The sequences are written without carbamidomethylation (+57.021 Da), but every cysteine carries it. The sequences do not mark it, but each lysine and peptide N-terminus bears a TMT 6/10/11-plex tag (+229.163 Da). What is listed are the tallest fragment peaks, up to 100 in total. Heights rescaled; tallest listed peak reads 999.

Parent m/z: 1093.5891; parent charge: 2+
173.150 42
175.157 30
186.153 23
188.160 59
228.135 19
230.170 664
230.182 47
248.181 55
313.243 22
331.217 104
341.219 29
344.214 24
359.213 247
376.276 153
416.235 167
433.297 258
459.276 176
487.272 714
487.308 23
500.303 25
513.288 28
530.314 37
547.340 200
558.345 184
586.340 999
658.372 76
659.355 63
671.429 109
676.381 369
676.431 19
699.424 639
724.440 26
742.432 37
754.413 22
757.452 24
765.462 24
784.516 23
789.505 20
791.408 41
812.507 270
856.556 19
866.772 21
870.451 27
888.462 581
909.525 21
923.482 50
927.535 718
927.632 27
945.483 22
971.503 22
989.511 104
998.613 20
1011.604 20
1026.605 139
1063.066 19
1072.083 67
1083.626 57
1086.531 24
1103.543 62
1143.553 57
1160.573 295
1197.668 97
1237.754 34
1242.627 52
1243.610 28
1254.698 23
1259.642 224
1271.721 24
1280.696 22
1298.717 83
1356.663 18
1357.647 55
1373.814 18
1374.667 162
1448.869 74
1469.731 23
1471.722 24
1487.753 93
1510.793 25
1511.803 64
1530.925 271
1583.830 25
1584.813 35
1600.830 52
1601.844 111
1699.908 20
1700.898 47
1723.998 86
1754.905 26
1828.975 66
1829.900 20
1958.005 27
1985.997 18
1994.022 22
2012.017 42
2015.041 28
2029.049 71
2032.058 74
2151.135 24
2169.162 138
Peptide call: EGAVIIDVGNTPDENGK (near certain, 99%)
Mods: only the fixed ones
Precursor error: +0.2 ppm
Intensity explained: 79%
Bonds covered: 16 of 16
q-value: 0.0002
Protein: Bifunctional protein FolD (folD, Q99V34)
Position in protein: 222-238
Protein's organism: Staphylococcus aureus
Order taken from the database: none
Assignments: y1 +K (376.276), y2 +G (433.297), y3 +N (547.340), y4 +E (676.381), y5 +D (791.408), y6 +P (888.462), y7 +T (989.511), y8 +N (1103.543), y9 +G (1160.573), y10 +V (1259.642), y11 +D (1374.667), y12 +I (1487.753), y13 +I (1600.830), y14 +V (1699.908), b1 +E (359.213), b2 +G (416.235), b3 +A (487.272), b4 +V (586.340), b5 +I (699.424), b6 +I (812.507), b7 +D (927.535), b8 +V (1026.605), b9 +G (1083.626), b10 +N (1197.668), b11 +T (1298.717), b13 +PD (1510.793), y3-NH3 (530.314), y4-H2O (658.372), y4-NH3 (659.355), y6-H2O (870.451), y7-H2O (971.503), y8-NH3 (1086.531), y9-NH3 (1143.553), y10-NH3 (1242.627), y11-H2O (1356.663), y11-NH3 (1357.647), y12-H2O (1469.731), b7-H2O (909.525), b11-H2O (1280.696), a1 (331.217), a3 (459.276), a4 (558.345), a5 (671.429), a6 (784.516), a8 (998.613), int GAV (228.135), int GAVI (341.219), tag ion (230.170)

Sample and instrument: Species: Staphylococcus aureus. Two-dimensional thermal proteome profiling (temperature and ticagrelor concentration) was used to find proteins whose stability or abundance changes when Staphylococcus aureus lysate or live cells are exposed to the antiplatelet drug ticagrelor. This was part of a study of drug combinations in Gram-positive bacteria, where ticagrelor synergised with cationic antibiotics. The sample: tmt mix: ticagrelor doses and temperatures (2D thermal proteome profiling). The peptides come from proteins digested with trypsin. The mass spectrometer used for acquisition was Q Exactive.